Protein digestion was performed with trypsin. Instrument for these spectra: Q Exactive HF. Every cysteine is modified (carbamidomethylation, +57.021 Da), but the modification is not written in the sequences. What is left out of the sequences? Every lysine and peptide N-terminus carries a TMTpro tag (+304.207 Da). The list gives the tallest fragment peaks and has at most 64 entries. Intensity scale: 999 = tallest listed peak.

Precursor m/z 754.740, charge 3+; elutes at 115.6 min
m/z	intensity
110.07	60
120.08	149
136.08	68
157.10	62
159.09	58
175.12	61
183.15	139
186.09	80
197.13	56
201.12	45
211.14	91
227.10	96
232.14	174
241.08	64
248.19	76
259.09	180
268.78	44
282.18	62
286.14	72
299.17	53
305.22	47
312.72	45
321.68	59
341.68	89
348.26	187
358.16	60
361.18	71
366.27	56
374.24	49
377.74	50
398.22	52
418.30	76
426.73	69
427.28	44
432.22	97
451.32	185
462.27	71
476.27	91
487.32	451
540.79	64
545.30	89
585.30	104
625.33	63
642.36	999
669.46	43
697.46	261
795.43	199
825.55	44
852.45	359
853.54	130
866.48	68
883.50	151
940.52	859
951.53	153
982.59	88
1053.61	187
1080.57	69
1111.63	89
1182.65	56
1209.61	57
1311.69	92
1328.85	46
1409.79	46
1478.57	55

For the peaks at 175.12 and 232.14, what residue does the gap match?
The gap is 57.02, which matches glycine (G), residue mass 57.02.

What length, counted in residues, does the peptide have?
18 residues long.

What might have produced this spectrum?
S[Phospho]LPLGVEELGQLPLAEGR
Posterior probability: 99%
Other contenders: n/a

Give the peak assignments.
m/z 175.12: y1
m/z 232.14: y2
m/z 361.18: y3
m/z 432.22: y4
m/z 545.30: y5
m/z 642.36: y6
m/z 321.68: y6 2+
m/z 883.50: y8
m/z 940.52: y9
m/z 1053.61: y10
m/z 1182.65: y11
m/z 1311.69: y12
m/z 585.30: b2
m/z 795.43: b4
m/z 852.45: b5
m/z 951.53: b6
m/z 1080.57: b7
m/z 1209.61: b8
m/z 625.33: y6-NH3
m/z 866.48: y8-NH3
m/z 487.32: b2-H3PO4
m/z 697.46: b4-H3PO4
m/z 853.54: b6-H3PO4
m/z 982.59: b7-H3PO4
m/z 1111.63: b8-H3PO4
m/z 1409.79: b11-H3PO4
m/z 157.10: internal-GV
m/z 183.15: internal-LP-CO
m/z 186.09: internal-GQ
m/z 211.14: internal-LP
m/z 241.08: internal-EE-H2O
m/z 259.09: internal-EE
m/z 282.18: internal-PLA
m/z 286.14: internal-GVE
m/z 299.17: internal-LGQ
m/z 358.16: internal-VEE
m/z 305.22: whole tag

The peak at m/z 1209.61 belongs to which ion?
m/z 1209.61 is identified as b8, representing the first 8 residues (SLPLGVEE), charge 1+.

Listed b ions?
b2, b4, b5, b6, b7 and b8.